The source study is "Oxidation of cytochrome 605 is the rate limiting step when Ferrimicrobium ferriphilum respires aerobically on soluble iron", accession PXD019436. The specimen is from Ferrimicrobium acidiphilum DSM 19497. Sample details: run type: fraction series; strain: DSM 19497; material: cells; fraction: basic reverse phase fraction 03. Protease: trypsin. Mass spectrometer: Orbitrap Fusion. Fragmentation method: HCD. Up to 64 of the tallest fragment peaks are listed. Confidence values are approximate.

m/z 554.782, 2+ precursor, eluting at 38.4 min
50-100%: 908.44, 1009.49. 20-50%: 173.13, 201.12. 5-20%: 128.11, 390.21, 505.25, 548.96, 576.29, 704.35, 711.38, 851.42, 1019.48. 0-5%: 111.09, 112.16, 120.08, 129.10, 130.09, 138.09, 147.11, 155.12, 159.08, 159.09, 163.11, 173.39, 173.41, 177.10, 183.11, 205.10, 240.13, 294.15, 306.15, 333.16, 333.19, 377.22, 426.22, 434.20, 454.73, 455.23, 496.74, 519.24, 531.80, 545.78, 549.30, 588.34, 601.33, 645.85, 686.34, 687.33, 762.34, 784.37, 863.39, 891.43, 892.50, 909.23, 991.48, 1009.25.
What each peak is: Imm-F = 120.08 | y1-H2O = 129.10 | y1-NH3 = 130.09 | y1 = 147.11 | int TG = 159.08 | Imm-W = 159.09 | a2 = 173.13 | int GF-CO = 177.10 | b2-H2O = 183.11 | b2 = 201.12 | int GF = 205.10 | b3-H2O = 240.13 | int TGF = 306.15 | int GFQ = 333.16 | y2 = 333.19 | y3 = 390.21 | y6++ = 426.22 | int TGFQ = 434.20 | y7++ = 454.73 | y7++ M+1 = 455.23 | y8++ = 505.25 | int GFQW = 519.24 | prec-H2O++ = 545.78 | y4 = 576.29 | y5-NH3 = 687.33 | y5 = 704.35 | y6 = 851.42 | y7 = 908.44 | y8-H2O = 991.48 | y8 = 1009.49
Suggested sequence: VTGFQWGWK
Confidence in the match: near certain, 99%
Elemental formula: C55H73N13O12
Theoretical neutral mass: 1107.5502 Da
Matched intensity: 81%
Bond coverage: 8 of 8
Protein's organism: Ferrimicrobium acidiphilum
Neutral mass: 1107.549 Da
Peptide ends: one end was not made by the enzyme